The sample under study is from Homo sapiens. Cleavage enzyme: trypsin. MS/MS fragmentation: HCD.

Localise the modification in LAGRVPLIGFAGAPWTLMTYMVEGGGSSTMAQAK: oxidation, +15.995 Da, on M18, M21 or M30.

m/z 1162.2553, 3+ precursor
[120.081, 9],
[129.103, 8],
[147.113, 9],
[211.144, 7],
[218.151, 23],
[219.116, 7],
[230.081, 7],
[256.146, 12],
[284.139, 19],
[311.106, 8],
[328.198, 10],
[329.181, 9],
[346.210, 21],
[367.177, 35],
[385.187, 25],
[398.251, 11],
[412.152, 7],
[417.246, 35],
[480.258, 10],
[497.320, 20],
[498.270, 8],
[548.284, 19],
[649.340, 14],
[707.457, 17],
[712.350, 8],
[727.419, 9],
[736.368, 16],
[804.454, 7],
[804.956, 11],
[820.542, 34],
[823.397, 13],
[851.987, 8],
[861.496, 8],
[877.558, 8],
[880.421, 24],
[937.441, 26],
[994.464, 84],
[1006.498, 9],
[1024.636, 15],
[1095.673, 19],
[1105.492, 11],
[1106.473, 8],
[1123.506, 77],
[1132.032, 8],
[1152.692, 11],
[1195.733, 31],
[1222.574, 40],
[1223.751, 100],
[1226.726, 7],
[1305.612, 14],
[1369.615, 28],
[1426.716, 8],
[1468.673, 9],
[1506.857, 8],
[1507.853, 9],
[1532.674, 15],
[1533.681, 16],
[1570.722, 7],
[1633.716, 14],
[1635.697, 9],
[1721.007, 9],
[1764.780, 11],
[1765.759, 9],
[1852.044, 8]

Site assignment: M21 (LAGRVPLIGFAGAPWTLMTYM[Oxidation]VEGGGSSTMAQAK). Modification at M21 explains y14 at 1369.615, y15 at 1532.674 and y16 at 1633.716; modification at M18 does not. For y10 at 937.441, y11 at 994.464 and y12 at 1123.506, M21 gives a match and placement on M30 gives none.

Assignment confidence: 99%
Peak annotations:
120.081,Imm-F
129.103,y1-H2O
147.113,y1
211.144,int(PL)
218.151,y2
256.146,int(PW-CO)
284.139,int(PW)
311.106,int(YM[Oxidation])
328.198,y3-H2O
329.181,y3-NH3
346.210,y3
367.177,int(PWT-H2O)
385.187,int(PWT)
398.251,b4
412.152,int(TYM[Oxidation])
417.246,y4
497.320,b5
498.270,int(PWTL)
548.284,y5
649.340,y6
707.457,b7
736.368,y7
804.454,b16++
804.956,b16++ isotope
820.542,b8
823.397,y8
851.987,b17-H2O++
877.558,b9
880.421,y9
937.441,y10
994.464,y11
1024.636,b10
1095.673,b11
1105.492,y12-H2O
1106.473,y12-NH3
1123.506,y12
1152.692,b12
1222.574,y13
1305.612,y14-CH4SO
1369.615,y14
1468.673,y15-CH4SO
1506.857,b15
1507.853,b15 isotope
1532.674,y15
1533.681,y15 isotope
1633.716,y16
1721.007,b17
1764.780,y17
1852.044,b18